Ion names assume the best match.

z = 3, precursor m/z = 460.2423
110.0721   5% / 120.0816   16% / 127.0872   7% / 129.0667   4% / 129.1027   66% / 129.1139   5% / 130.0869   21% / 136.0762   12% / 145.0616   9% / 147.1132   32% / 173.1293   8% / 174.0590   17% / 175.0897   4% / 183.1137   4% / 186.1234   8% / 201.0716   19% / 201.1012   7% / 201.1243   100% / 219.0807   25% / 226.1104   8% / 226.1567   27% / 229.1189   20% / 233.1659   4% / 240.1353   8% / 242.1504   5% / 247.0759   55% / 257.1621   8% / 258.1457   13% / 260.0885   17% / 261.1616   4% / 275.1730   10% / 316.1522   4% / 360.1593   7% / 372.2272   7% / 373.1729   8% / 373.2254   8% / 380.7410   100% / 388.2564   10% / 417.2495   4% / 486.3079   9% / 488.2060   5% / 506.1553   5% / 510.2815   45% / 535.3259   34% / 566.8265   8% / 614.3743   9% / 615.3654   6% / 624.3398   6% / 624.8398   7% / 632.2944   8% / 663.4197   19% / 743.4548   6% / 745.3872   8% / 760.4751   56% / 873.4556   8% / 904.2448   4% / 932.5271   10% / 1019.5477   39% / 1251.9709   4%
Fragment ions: 120.0816: imm F | 129.1027: y1-H2O | 130.0869: y1-NH3 | 145.0616: int SG | 147.1132: y1 | 173.1293: int IS-CO | 183.1137: int IS-H2O | 201.1243: int IS | 219.0807: a2 | 226.1567: int PK | 229.1189: int DI | 233.1659: int FL-CO | 242.1504: int LQ | 247.0759: b2 | 257.1621: y2-H2O | 258.1457: y2-NH3 | 260.0885: int SGD | 261.1616: int FL | 275.1730: y2 | 316.1522: int DIS | 360.1593: b3 | 372.2272: y6-NH3^2 | 373.1729: int DISG | 373.2254: int PKF | 380.7410: y6^2 | 388.2564: y3 | 486.3079: int PKFL | 510.2815: y9^2 | 535.3259: y4 | 566.8265: y10^2 | 624.3398: y11^2 | 624.8398: y11^2+i | 663.4197: y5 | 743.4548: y6-NH3 | 760.4751: y6 | 932.5271: y8 | 1019.5477: y9
ID: MDISGDPKFLQK, probability 99%
Formula: C61H99N15O19S | Monoisotopic mass: 1377.6962 Da | Precursor error: +6.4 ppm | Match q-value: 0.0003

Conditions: The study covers Anolis carolinensis and Pogona vitticeps. The peptides result from digestion with trypsin. Fragmentation was carried out by HCD, with Orbitrap Exploris 480 as the instrument.